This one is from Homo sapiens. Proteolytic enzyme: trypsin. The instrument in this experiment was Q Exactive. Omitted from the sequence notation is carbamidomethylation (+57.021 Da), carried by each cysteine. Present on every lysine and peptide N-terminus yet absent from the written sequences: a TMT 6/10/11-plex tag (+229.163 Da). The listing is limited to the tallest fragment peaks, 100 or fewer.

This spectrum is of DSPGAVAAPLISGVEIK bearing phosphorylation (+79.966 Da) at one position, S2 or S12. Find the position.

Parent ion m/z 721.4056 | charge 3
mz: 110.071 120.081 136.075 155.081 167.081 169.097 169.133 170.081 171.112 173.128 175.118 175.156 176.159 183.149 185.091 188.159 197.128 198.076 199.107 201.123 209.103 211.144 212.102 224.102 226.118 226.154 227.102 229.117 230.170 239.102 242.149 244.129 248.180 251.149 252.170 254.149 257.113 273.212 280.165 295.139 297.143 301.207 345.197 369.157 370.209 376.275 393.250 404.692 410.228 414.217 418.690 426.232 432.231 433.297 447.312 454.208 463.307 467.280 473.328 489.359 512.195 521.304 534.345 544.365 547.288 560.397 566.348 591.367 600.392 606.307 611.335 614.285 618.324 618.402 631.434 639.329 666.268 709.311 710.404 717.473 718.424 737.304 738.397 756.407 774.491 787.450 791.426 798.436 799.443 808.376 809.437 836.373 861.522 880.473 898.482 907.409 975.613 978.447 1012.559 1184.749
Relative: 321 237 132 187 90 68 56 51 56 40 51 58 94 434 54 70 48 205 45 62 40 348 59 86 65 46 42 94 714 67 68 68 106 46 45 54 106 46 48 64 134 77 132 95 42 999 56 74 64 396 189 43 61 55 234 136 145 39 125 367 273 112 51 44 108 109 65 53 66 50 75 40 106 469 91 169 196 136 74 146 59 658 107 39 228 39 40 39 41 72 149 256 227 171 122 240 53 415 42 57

Agreement with b2 at 512.195, b5 at 737.304 and b8 at 978.447 is found for S2 but not for S12. The modification is placed on S2, which gives DS(+79.97)PGAVAAPLISGVEIK.

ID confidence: 90%
Interpreted peaks: y1 376.28, y2 489.36, y3 618.40, y4 717.47, y5 774.49, y6 861.52, y9 1184.75, b1 345.20, b2 512.20, b4 666.27, b5 737.30, b6 836.37, b7 907.41, b8 978.45, y3-H2O 600.39, b2-H3PO4 414.22, b5-H3PO4 639.33, b6-H3PO4 738.40, b7-H3PO4 809.44, b8-H3PO4 880.47, a5 709.31, a6 808.38, internal-PG 155.08, internal-AP 169.10, internal-AV 171.11, internal-IS-CO 173.13, internal-PL-CO 183.15, internal-IS 201.12, internal-PL 211.14, internal-PGA 226.12, internal-VE 229.12, internal-AVA 242.15, internal-SGV 244.13, cleaved tag 230.17